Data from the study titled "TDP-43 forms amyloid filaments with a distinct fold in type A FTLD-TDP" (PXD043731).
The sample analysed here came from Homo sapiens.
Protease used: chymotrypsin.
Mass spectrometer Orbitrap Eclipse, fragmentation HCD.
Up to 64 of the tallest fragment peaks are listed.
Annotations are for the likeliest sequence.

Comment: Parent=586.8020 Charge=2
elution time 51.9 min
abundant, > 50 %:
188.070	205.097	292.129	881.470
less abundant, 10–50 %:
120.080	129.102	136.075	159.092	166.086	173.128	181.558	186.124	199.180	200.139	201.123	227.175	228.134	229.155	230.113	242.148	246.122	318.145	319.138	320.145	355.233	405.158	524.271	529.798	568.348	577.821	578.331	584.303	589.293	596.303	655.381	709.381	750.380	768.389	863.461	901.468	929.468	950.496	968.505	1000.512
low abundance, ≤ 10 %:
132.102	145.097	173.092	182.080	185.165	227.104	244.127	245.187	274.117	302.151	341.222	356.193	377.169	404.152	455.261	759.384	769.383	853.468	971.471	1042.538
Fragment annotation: {"205.097": "y1 +W", "292.129": "y2 +S", "589.293": "y5 +PSI", "1000.512": "y9", "173.092": "b2 +AT", "230.113": "b3 +G", "455.261": "b5 +KP", "228.134": "b5++", "584.303": "b6 +E", "768.389": "b8 +PS", "881.470": "b9 +I", "968.505": "b10 +S", "274.117": "y2-H2O", "750.380": "b8-H2O", "863.461": "b9-H2O", "950.496": "b10-H2O", "145.097": "a2", "173.128": "int(SI-CO)", "186.124": "int(GK)", "201.123": "int(SI)", "227.104": "int(PE)", "524.271": "int(PEPSI)", "159.092": "imm W"}
Ranking:
  ATGKPEPSISW (confidence 0.99)
Modifications: none
Theoretical neutral mass: 1171.5873 Da
Error: +1.8 ppm
Cleavages seen: 7 of 10
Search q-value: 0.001
Protein's organism: Homo sapiens
Observed mass: 1171.589 Da